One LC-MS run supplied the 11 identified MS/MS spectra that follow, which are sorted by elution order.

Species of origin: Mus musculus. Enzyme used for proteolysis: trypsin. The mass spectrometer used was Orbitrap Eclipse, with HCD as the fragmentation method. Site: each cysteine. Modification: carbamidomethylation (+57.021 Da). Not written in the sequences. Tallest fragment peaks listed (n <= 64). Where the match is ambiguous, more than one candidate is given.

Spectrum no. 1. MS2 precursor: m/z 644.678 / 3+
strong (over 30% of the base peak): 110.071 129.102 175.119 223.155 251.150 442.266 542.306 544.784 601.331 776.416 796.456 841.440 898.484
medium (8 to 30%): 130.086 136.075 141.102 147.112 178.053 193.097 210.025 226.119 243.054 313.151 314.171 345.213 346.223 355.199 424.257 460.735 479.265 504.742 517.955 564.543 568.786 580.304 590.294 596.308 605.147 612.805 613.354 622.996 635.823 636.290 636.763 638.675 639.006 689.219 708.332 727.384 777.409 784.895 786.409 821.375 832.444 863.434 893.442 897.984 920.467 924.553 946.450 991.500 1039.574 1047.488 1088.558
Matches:
1. HLLDNDGKDKPEKPPTK: 99%
What each peak is:
110.071	immonium H
129.102	y1-H2O
130.086	y1-NH3
147.112	y1
223.155	a2
251.150	b2
345.213	y3
346.223	b3-H2O
355.199	KPE internal
424.257	y4-H2O
442.266	y4
479.265	b4
504.742	b9²⁺
568.786	b10²⁺
638.675	precursor-H2O³⁺
639.006	precursor-NH3³⁺
708.332	b6
727.384	y13²⁺
784.895	y14²⁺
796.456	y7
832.444	y15-H2O²⁺
841.440	y15²⁺
893.442	b8
897.984	y16²⁺
898.484	y16²⁺ isotope
924.553	y8
1039.574	y9

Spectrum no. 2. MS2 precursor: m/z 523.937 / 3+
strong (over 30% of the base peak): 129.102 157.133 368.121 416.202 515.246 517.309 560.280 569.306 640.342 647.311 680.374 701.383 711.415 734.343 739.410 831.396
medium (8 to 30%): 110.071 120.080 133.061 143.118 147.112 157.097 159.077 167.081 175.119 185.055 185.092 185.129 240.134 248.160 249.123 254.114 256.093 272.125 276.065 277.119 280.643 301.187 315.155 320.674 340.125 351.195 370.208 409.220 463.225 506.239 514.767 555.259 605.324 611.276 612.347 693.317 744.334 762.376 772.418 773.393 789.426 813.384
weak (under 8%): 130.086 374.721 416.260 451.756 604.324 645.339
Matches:
1. SRVPEAVPSSPGSGSR: 99%
What each peak is:
157.097	PS-CO internal
167.081	PS-H2O internal
175.119	y1
185.092	PS internal
254.114	PSS-H2O internal
272.125	PSS internal
280.643	y6²⁺
315.155	y7-H2O²⁺
320.674	b6²⁺
370.208	b7²⁺
416.202	y9²⁺
463.225	y5
560.280	y6
569.306	b5
612.347	a6
640.342	b6
647.311	y7
711.415	a7
734.343	y8
739.410	b7
813.384	y9-H2O
831.396	y9

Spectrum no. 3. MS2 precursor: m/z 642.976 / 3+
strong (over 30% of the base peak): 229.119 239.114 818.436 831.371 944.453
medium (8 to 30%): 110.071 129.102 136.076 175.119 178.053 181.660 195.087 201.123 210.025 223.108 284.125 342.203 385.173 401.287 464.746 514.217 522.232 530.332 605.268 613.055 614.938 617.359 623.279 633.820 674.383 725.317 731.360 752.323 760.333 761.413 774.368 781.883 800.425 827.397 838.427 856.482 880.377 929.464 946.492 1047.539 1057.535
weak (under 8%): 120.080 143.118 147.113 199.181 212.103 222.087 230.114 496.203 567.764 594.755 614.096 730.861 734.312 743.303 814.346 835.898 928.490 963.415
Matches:
1. THPGETEQTQGSGSELLR: 99%
What each peak is:
110.071	immonium H
175.119	y1
212.103	QT-H2O internal
230.114	QT internal
239.114	b2
284.125	PGE internal
385.173	PGET internal
401.287	y3
464.746	y9-H2O²⁺
514.217	PGETE internal
522.232	b5
530.332	y4
605.268	b6-H2O
617.359	y5
623.279	b6
674.383	y6
734.312	b7-H2O
752.323	b7
761.413	y7
800.425	y8-H2O
818.436	y8
835.898	y16-H2O²⁺
880.377	b8
928.490	y9-H2O
929.464	y9-NH3
946.492	y9
963.415	b9-H2O
1047.539	y10

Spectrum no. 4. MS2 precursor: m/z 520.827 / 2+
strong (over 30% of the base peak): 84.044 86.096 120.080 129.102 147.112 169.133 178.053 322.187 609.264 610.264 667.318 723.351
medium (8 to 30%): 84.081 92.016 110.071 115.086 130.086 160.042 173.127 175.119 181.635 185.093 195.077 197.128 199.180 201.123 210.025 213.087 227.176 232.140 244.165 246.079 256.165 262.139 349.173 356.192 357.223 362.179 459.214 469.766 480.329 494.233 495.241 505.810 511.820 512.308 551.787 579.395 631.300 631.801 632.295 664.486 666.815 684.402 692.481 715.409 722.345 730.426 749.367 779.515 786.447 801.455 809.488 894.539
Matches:
1. RPIIVISDK: 99%
What each peak is:
84.081	immonium K-NH3
86.096	immonium L/I
129.102	y1-H2O
130.086	y1-NH3
147.112	y1
262.139	y2
349.173	y3
480.329	b4
511.820	precursor-H2O²⁺
512.308	precursor-NH3²⁺
579.395	b5
664.486	a6
692.481	b6
779.515	b7
894.539	b8

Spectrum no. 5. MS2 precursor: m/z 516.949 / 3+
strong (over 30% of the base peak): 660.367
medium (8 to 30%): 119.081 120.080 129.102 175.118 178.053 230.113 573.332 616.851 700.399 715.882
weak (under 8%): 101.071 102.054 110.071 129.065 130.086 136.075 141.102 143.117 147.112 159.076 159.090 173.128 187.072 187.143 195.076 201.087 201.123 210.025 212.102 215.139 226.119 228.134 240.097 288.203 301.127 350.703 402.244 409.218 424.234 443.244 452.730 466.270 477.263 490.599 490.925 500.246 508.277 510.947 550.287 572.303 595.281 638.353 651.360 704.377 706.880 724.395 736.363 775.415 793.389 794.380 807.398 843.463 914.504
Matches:
1. TQSSLTASEVLTRR: 90%
What each peak is:
101.071	immonium Q
102.054	immonium E
159.076	AS internal
173.128	SL-CO internal
175.118	y1
187.143	LT-CO internal
201.123	SL internal
212.102	b2-H2O
215.139	LT internal
230.113	b2
466.270	y8²⁺
508.277	y9-NH3²⁺
510.947	precursor-H2O³⁺
573.332	y10²⁺
616.851	y11²⁺
651.360	y12-H2O²⁺
660.367	y12²⁺
715.882	y13-NH3²⁺
724.395	y13²⁺
843.463	y7-NH3
914.504	y8-NH3

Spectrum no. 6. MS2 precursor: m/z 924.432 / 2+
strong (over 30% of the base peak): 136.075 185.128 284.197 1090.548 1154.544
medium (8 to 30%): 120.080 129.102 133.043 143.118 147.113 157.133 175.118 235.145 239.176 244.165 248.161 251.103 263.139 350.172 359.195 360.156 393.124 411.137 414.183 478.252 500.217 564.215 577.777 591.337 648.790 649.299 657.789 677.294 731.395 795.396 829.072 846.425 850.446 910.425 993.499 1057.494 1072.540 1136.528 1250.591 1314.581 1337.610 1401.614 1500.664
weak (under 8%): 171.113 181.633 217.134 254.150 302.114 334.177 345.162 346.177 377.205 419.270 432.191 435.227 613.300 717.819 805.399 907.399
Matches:
1. IAVYSCPFDGM(+15.99)ITETK: 99%
What each peak is:
120.080	immonium F
129.102	y1-H2O
133.043	immonium C(cam)
136.075	immonium Y
143.118	AV-CO internal
147.113	y1
157.133	a2
171.113	AV internal
185.128	b2
235.145	VY-CO internal
248.161	y2
251.103	YS internal
263.139	VY internal
284.197	b3
334.177	AVY internal
350.172	VYS internal
359.195	y3-H2O
360.156	PFD internal
377.205	y3
393.124	YSC-H2O internal
411.137	YSC internal
478.252	y4
564.215	PFDGM(+15.99) internal
577.777	y10²⁺
591.337	y5
648.790	y11-H2O²⁺
657.789	y11²⁺
677.294	PFDGM(+15.99)I internal
731.395	y7-CH4SO
795.396	y7
846.425	y8-CH4SO
910.425	y8
993.499	y9-CH4SO
1057.494	y9
1090.548	y10-CH4SO
1136.528	y10-H2O
1154.544	y10
1314.581	y11
1337.610	y12-CH4SO
1401.614	y12
1500.664	y13-CH4SO

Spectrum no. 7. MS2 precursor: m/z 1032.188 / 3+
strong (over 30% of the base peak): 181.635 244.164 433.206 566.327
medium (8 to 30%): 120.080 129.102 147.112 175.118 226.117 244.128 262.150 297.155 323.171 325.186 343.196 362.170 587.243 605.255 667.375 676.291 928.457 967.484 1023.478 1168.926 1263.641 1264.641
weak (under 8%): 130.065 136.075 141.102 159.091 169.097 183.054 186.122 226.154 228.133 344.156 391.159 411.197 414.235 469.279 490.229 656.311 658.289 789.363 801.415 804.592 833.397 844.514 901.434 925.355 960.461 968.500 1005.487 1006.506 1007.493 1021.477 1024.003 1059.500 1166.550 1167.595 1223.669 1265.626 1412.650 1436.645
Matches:
1. DKVATLAEGKEWSLESSPAQNWTPPQPK: 90%
What each peak is:
129.102	y1-H2O
147.112	y1
159.091	immonium W
226.117	b2-H2O
226.154	y2-H2O
244.128	b2
244.164	y2
297.155	PAQ internal
323.171	PPQ internal
325.186	b3-H2O
343.196	b3
411.197	PAQN internal
414.235	b4
469.279	y4
566.327	y5
667.375	y6
1263.641	y11
1264.641	y11 isotope

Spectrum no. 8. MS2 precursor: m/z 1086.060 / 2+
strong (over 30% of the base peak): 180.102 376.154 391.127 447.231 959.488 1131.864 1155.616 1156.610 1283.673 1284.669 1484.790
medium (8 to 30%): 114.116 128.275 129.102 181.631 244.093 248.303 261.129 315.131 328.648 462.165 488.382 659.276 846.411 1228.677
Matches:
1. IM(+15.99)DQAITVGAPVIGLNDSGGAR: 90%
What each peak is:
261.129	b2
315.131	DQA internal
376.154	b3
391.127	M(+15.99)DQ internal
447.231	y5
462.165	M(+15.99)DQA internal
659.276	y7-NH3
846.411	y9
959.488	y10
1155.616	y12
1156.610	y12 isotope
1283.673	y14

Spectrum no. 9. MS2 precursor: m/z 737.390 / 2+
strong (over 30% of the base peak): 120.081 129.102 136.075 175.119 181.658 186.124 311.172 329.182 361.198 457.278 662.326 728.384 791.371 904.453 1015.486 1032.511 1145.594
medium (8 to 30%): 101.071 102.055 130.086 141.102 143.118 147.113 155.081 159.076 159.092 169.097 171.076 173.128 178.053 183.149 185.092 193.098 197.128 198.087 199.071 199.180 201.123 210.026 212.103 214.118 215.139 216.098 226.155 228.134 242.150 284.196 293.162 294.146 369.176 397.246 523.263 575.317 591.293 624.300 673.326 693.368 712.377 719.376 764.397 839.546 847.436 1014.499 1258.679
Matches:
1. QSLIQLEATEWR: 99%
What each peak is:
101.071	a1
102.055	immonium E
159.092	immonium W
173.128	SL-CO internal
175.119	y1
198.087	b2-H2O
199.071	b2-NH3
201.123	SL internal
216.098	b2
242.150	IQ internal
311.172	b3-H2O
329.182	b3
361.198	y2
591.293	y4
662.326	y5
728.384	precursor-H2O²⁺
791.371	y6
904.453	y7
1014.499	y8-H2O
1015.486	y8-NH3
1032.511	y8
1145.594	y9
1258.679	y10

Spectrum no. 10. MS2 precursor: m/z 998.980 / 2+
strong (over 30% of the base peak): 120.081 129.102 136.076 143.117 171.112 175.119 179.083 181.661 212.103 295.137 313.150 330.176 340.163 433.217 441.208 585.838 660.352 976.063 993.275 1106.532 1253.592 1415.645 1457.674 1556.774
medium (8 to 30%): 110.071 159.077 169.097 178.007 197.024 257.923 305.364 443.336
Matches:
1. TPNQVGFFPFSDQVGNSR: 90%
What each peak is:
120.081	immonium F
171.112	a2
175.119	y1
212.103	PN internal
295.137	b3-H2O
313.150	b3
340.163	PNQ internal
433.217	y4
441.208	b4
660.352	y6
1106.532	y10
1253.592	y11
1457.674	y13
1556.774	y14

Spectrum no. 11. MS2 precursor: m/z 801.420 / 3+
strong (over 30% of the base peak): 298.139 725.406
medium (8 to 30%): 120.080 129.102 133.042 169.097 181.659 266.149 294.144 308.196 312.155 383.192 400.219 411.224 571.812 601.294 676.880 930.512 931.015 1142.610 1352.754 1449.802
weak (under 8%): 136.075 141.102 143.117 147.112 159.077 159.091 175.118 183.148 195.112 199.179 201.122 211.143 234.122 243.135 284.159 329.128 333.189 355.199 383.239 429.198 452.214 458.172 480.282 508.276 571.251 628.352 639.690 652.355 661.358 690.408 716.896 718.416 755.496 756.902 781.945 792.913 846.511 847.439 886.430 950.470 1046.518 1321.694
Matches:
1. (-17.03)-QSLACPAELPPLPSGLERDQIK: 90%
What each peak is:
129.102	y1-H2O
133.042	immonium C(cam)
141.102	PA-CO internal
147.112	y1
169.097	PA internal
183.148	LP-CO internal
195.112	PP internal
201.122	SL internal
211.143	LP internal
243.135	y4-H2O²⁺
284.159	a3
294.144	b3-H2O
298.139	PAE internal
308.196	LPP internal
312.155	b3
329.128	ACP internal
355.199	a4
383.192	b4
411.224	PAEL internal
458.172	CPAE internal
508.276	PAELP internal
571.812	y10²⁺
628.352	y11²⁺
676.880	y12²⁺
716.896	y13-NH3²⁺
725.406	y13²⁺
781.945	y14²⁺
930.512	y17²⁺
931.015	y17²⁺ isotope
1142.610	y10
1352.754	y12
1449.802	y13